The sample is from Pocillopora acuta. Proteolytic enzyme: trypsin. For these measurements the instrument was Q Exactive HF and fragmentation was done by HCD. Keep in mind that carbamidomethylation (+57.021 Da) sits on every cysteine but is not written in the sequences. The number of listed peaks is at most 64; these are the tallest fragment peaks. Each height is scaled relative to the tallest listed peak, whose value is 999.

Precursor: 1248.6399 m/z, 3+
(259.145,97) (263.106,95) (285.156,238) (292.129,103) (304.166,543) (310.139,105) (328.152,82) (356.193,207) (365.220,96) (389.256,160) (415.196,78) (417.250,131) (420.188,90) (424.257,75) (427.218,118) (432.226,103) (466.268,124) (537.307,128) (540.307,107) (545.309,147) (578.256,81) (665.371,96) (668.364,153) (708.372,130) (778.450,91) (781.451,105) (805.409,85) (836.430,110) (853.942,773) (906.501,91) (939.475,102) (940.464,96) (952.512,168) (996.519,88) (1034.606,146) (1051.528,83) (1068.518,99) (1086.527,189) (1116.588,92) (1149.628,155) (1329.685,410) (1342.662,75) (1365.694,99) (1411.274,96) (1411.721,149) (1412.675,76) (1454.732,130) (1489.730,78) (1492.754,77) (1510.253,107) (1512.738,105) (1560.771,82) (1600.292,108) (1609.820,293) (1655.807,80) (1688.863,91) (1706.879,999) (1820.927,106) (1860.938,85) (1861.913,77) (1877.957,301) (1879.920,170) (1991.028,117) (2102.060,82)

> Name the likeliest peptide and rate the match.
#1 FGVIQYQSYPETVIQLGNPPFTDDKQLQATFAK: firm

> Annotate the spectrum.
365.220: y3 +FAK; 466.268: y4 +T; 537.307: y5 +A; 665.371: y6 +Q; 778.450: y7 +L; 906.501: y8 +Q; 1034.606: y9 +K; 1149.628: y10 +D; 1365.694: y12 +TD; 1609.820: y14 +PF; 805.409: y14(2+); 1706.879: y15 +P; 853.942: y15(2+); 1820.927: y16 +N; 1877.957: y17 +G; 939.475: y17(2+); 1991.028: y18 +L; 1116.588: y20(2+) +IQ; 1329.685: y24(2+); 1454.732: y26(2+) +SY; 1600.292: y28(2+) +YQ; 304.166: b3 +FGV; 417.250: b4 +I; 545.309: b5 +Q; 708.372: b6 +Y; 836.430: b7 +Q; 1086.527: b9 +SY; 1512.738: b13; 1688.863: y15-H2O; 1860.938: y17-NH3; 2102.060: y19-NH3; 1051.528: y19-NH3(2+); 1510.253: y27-NH3(2+); 1655.807: y29-NH3(2+); 1068.518: b9-H2O; 389.256: a4; 285.156: int LGN; 292.129: int QY; 310.139: int PET-H2O; 328.152: int PET; 420.188: int QYQ; 427.218: int PETV; 540.307: int PETVI; 668.364: int PETVIQ

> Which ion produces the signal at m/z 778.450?
m/z 778.450 represents y7, namely the last 7 residues (LQATFAK), charge 1+.

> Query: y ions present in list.
y3, y4, y5, y6, y7, y8, y9, y10, y12, y14, y15, y16, y17, y18, y20, y24, y26 and y28.

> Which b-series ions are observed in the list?
b3, b4, b5, b6, b7, b9 and b13.